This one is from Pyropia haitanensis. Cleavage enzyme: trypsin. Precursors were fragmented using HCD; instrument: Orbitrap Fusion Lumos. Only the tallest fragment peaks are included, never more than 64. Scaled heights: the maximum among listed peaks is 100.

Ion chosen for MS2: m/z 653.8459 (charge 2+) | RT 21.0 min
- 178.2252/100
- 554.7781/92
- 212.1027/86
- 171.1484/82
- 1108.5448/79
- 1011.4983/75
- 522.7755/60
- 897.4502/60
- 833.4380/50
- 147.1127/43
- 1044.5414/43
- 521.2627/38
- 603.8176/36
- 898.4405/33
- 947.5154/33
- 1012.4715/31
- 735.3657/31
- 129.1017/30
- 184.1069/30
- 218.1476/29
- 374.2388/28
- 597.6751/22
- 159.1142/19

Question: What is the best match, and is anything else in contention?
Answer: VVPNYNVM[Oxidation]GVAK
Confidence: near certain

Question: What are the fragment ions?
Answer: {"147.1127": "y1", "218.1476": "y2", "374.2388": "y4", "897.4502": "y8", "1011.4983": "y9", "1108.5448": "y10", "554.7781": "y10++", "129.1017": "y1-H2O", "1044.5414": "y10-CH4SO", "522.7755": "y10-CH4SO++", "171.1484": "a2", "184.1069": "internal-PN-CO", "212.1027": "internal-PN"}

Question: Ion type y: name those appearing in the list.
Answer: y1, y2, y4, y8, y9 and y10.

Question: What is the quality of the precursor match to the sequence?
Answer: From the calculated m/z, 653.8448, an error of +1.6 ppm follows.

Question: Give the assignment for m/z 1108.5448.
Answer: The peak at m/z 1108.5448 comes from y10, that is, the last 10 residues (PNYNVMGVAK), charge 1+.

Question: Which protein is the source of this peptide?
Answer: Uncharacterized protein (I4F81_002949, A0ACC3BRK1, Pyropia yezoensis), residues 224 to 235.